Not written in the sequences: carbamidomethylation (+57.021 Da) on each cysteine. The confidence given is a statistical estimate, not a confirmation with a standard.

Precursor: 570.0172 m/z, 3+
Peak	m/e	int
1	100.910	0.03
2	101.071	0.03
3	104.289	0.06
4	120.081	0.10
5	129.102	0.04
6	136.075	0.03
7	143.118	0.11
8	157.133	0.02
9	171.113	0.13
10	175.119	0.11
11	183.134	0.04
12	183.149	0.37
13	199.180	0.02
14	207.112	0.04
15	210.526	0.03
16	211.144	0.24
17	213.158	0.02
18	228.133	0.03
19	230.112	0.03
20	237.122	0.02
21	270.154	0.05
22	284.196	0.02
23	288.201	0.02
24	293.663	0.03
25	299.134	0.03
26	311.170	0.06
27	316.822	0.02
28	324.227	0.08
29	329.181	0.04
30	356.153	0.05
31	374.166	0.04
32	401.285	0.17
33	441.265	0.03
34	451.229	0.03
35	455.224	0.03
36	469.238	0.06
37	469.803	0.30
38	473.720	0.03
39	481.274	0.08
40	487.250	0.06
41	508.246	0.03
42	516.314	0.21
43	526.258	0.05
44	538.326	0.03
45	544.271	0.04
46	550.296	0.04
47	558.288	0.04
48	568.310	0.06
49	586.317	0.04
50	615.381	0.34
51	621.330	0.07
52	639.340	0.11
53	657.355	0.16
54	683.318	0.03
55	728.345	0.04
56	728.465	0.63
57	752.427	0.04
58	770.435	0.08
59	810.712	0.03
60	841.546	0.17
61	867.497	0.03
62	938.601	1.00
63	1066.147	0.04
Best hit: VAIGSASAIPILVDLIR (99%)
Modifications: none
Chemical formula: C78H138N20O22
Share of listed intensity explained: 76%
Residues whose order the peaks leave open: V1-A2, G4-S7
Peak annotations: y1 at 175.119; y2 at 288.201; y3 at 401.285; y4 at 516.314; y5 at 615.381; y6 at 728.465; y7 at 841.546; y8 at 938.601; y8^2+ at 469.803; b2 at 171.113; b3 at 284.196; b7 at 586.317; b8 at 657.355; b9 at 770.435; b10 at 867.497; b6-18 at 481.274; b7-18 at 568.310; b8-18 at 639.340; b9-18 at 752.427; a2 at 143.118; internal IP-28 at 183.149; internal IP at 211.144; internal LV at 213.158; internal ASA at 230.112; internal IPI at 324.227; internal AIGS at 329.181; internal PILVD at 538.326

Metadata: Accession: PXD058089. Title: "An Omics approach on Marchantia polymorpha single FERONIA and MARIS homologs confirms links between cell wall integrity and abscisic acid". Organism(s): Marchantia polymorpha. Sample details: run type: fraction series; material: thallus with rhizoids; pooled conditions: Tak-1, Tak-2, Mpfer-1, Mpmri-1; extract: strong cation exchange fractionation; fraction: SCX fraction 8. Digestion enzyme: trypsin. The spectra come from Q Exactive Plus, and fragmentation was by HCD.